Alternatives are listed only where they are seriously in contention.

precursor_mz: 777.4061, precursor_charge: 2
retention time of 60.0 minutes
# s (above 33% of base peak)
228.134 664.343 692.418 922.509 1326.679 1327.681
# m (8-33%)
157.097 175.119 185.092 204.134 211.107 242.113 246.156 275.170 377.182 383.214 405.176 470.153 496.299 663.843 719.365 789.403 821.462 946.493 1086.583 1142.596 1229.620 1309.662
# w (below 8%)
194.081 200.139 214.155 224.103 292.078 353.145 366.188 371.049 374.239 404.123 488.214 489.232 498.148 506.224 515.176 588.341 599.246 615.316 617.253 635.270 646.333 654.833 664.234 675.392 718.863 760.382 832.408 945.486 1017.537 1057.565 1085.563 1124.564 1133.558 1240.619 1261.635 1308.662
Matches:
  VQPSGYTEPVLHAR - 99%
Modified residues: none | Chemical formula: C69H108N20O21 | Precursor error: -1.4 ppm | Matched intensity: 77%
Assigned peaks:
  157.097 internal PS-CO
  175.119 y1
  185.092 internal PS
  200.139 a2
  211.107 b2-NH3
  224.103 internal PSG-H2O
  228.134 b2
  242.113 internal PSG
  246.156 y2
  366.188 y3-NH3
  383.214 y3
  405.176 internal PSGY
  496.299 y4
  506.224 internal PSGYT
  615.316 y11 2+
  635.270 internal PSGYTE
  654.833 b12 2+
  663.843 y12 2+
  664.343 y12 2+ M+1
  675.392 y6-NH3
  692.418 y6
  718.863 y13-H2O 2+
  719.365 y13-NH3 2+
  821.462 y7
  922.509 y8
  1085.563 y9
  1142.596 y10
  1229.620 y11
  1308.662 b12
  1309.662 y12-NH3
  1326.679 y12
  1327.681 y12 M+1

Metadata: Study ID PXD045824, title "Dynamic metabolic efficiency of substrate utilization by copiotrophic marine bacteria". Species in the dataset: Alteromonas macleodii and Ruegeria pomeroyi DSS-3. Experimental condition: strain: DSS-3; material: cells; medium: acetate. Proteolytic enzyme: trypsin. Mass spectrometer: Orbitrap Fusion.